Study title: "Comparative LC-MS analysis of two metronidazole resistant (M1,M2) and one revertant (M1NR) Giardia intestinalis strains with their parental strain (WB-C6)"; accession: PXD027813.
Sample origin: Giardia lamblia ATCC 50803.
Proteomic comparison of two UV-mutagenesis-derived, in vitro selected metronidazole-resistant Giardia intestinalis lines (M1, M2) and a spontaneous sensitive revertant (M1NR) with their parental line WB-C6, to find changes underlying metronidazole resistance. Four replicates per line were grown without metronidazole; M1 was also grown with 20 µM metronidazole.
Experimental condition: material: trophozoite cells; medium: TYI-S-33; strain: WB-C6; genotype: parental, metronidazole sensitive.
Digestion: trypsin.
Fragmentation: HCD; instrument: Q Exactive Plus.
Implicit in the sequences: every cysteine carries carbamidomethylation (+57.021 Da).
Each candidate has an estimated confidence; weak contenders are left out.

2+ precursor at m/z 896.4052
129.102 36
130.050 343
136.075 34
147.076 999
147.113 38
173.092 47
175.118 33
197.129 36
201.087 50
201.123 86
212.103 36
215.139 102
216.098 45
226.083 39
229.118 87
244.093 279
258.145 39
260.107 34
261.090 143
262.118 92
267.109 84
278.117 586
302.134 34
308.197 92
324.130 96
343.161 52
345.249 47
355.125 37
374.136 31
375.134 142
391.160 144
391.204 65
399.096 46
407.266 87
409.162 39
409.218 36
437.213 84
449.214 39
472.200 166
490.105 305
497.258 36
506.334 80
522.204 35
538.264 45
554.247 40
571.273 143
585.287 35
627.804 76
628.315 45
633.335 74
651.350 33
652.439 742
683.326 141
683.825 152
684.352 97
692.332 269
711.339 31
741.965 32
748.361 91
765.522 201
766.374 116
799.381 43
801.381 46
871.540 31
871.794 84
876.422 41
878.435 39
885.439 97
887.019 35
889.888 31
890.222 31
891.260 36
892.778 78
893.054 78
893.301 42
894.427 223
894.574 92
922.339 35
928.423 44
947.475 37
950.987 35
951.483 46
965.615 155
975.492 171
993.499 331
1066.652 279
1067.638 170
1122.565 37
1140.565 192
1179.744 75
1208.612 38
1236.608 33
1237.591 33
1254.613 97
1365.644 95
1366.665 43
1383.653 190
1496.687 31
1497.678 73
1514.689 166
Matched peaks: y1 at 147.08 | y2 at 278.12 | y3 at 409.16 | b2 at 267.11 | b3 at 324.13 | b4 at 437.21 | b5 at 538.26 | b6 at 651.35 | b7 at 766.37 | b8 at 894.43 | b9 at 993.50 | b9^2+ at 497.26 | b10 at 1140.57 | b11 at 1254.61 | b11^2+ at 627.80 | b12 at 1383.65 | b12^2+ at 692.33 | b13 at 1514.69 | y1-17 at 130.05 | y2-18 at 260.11 | y2-17 at 261.09 | b6-18 at 633.34 | b7-18 at 748.36 | b8-18 at 876.42 | b9-18 at 975.49 | b10-18 at 1122.57 | b11-18 at 1236.61 | b11-17 at 1237.59 | b12-18 at 1365.64 | b12-18^2+ at 683.33 | b12-17^2+ at 683.83 | b13-18 at 1496.69 | b13-17 at 1497.68 | a4 at 409.22 | int IT-18 at 197.13 | int LD-28 at 201.12 | int IT at 215.14 | int DQ-28 at 216.10 | int LD at 229.12 | int DQ at 244.09 | int FN at 262.12 | int DQV at 343.16 | int NEM at 375.13 | int FNE at 391.16 | int FNEM at 522.20
Top candidate: EHGITLDQVFNEMMQ (0.99)
Modified residues: none; Molecular formula: C76H118N20O26S2; Theoretical neutral mass: 1790.7968 Da; Intensity explained: 58%; Backbone bonds with an ion: 13 of 14; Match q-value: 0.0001; Source protein: Uncharacterized protein (GL50803_0011342, A8B8M0); Species: Giardia intestinalis; Stretches of unproven order: E1-H2